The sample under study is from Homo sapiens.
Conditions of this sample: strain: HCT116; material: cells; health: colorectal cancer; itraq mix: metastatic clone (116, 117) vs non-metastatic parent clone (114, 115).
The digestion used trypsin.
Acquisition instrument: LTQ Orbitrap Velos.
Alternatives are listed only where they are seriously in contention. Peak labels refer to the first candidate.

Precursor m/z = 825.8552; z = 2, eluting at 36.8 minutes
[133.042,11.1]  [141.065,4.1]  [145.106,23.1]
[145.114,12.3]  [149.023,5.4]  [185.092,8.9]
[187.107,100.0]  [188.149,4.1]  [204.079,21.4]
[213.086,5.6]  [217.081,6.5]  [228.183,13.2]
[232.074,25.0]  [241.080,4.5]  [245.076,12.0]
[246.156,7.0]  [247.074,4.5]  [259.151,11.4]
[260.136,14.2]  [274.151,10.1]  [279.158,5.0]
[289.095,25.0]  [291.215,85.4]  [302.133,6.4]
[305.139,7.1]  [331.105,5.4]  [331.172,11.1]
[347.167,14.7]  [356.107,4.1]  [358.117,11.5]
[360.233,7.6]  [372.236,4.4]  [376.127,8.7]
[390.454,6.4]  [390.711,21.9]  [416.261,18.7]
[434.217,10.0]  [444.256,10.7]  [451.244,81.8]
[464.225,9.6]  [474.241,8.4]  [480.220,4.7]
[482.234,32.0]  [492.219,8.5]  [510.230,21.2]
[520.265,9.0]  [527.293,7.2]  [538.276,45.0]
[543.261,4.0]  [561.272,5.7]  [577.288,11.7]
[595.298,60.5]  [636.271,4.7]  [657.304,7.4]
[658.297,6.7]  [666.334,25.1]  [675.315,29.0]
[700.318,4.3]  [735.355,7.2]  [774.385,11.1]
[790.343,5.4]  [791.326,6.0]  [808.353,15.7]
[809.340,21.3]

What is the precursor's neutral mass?
It comes to 1649.696 Da, via (m/z − 1.00728) × 2.

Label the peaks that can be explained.
187.11 [y2 +PA]; 302.13 [y3 +D]; 259.15 [b1 +(+144.10)-N]; 474.24 [b3 +TN]; 561.27 [b4 +S]; 675.32 [b5 +N]; 774.39 [b6 +V]; 543.26 [b4-H2O]; 657.30 [b5-H2O]

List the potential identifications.
(+144.10)-NTNSNVAMDEEDPA, secure

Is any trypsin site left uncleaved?
None.

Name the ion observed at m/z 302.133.
The ion y3 gives the peak at m/z 302.133; it corresponds to the last 3 residues (DPA), charge 1+.

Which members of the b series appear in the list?
b1, b3, b4, b5 and b6.

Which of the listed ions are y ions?
y2 and y3.